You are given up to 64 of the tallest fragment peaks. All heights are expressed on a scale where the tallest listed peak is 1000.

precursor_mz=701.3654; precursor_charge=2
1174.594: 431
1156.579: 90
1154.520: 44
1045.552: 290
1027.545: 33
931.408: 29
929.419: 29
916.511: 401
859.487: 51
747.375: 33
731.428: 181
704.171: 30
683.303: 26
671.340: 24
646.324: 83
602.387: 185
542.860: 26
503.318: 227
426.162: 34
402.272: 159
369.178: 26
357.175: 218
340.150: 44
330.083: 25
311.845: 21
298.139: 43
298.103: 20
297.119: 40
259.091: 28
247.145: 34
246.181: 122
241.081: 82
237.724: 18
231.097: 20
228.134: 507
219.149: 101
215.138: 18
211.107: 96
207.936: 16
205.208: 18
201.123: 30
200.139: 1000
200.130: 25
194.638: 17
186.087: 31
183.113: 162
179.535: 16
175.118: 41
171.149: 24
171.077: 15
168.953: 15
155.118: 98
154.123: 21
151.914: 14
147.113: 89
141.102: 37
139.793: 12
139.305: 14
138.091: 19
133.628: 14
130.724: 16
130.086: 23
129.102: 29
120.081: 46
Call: NLEEGQEVTGVVK
Assignment confidence: near certain
Not ruled out: none close
Modified residues: none
Elemental formula: C59H100N16O23
Precursor error: +1.1 ppm
Backbone bonds with an ion: 10 of 12
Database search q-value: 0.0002
Measured neutral mass: 1400.716 Da
Residues whose order the peaks leave open: N1-L2, G10-V11
Assigned peaks:
1174.594: 431 <y11>
1156.579: 90 <y11-H2O>
1154.520: 44 <none>
1045.552: 290 <y10>
1027.545: 33 <y10-H2O>
931.408: 29 <none>
929.419: 29 <none>
916.511: 401 <y9>
859.487: 51 <y8>
747.375: 33 <none>
731.428: 181 <y7>
704.171: 30 <none>
683.303: 26 <none>
671.340: 24 <none>
646.324: 83 <none>
602.387: 185 <y6>
542.860: 26 <none>
503.318: 227 <y5>
426.162: 34 <none>
402.272: 159 <y4>
369.178: 26 <none>
357.175: 218 <b3>
340.150: 44 <b3-NH3>
330.083: 25 <none>
311.845: 21 <none>
298.139: 43 <none>
298.103: 20 <none>
297.119: 40 <none>
259.091: 28 <internal-EE>
247.145: 34 <none>
246.181: 122 <y2>
241.081: 82 <internal-EE-H2O>
237.724: 18 <none>
231.097: 20 <internal-EE-CO>
228.134: 507 <b2>
219.149: 101 <none>
215.138: 18 <none>
211.107: 96 <b2-NH3>
207.936: 16 <none>
205.208: 18 <none>
201.123: 30 <internal-VT>
200.139: 1000 <a2>
200.130: 25 <none>
194.638: 17 <none>
186.087: 31 <internal-GQ>
183.113: 162 <internal-VT-H2O>
179.535: 16 <none>
175.118: 41 <none>
171.149: 24 <none>
171.077: 15 <none>
168.953: 15 <none>
155.118: 98 <none>
154.123: 21 <none>
151.914: 14 <none>
147.113: 89 <y1>
141.102: 37 <none>
139.793: 12 <none>
139.305: 14 <none>
138.091: 19 <none>
133.628: 14 <none>
130.724: 16 <none>
130.086: 23 <y1-NH3>
129.102: 29 <y1-H2O>
120.081: 46 <none>

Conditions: The biological material was derived from Candidatus Thiodictyon syntrophicum str. Cad16. Purple sulfur bacterium str. Cad16T cultures were incubated in dialysis bags in the Lake Cadagno chemocline for three months. Samples were taken during day (light) and night (dark) to compare the proteome by label-free quantitative proteomics. Conditions of this sample: strain: Cad16T; genome: GCA_002813775.1; material: cells from in situ dialysis bag culture; medium: autotrophic Pfennig's medium II; setting: Lake Cadagno chemocline, in situ. The proteins had been digested by trypsin. Mass spectrometer: Q Exactive. Fragmentation method: HCD.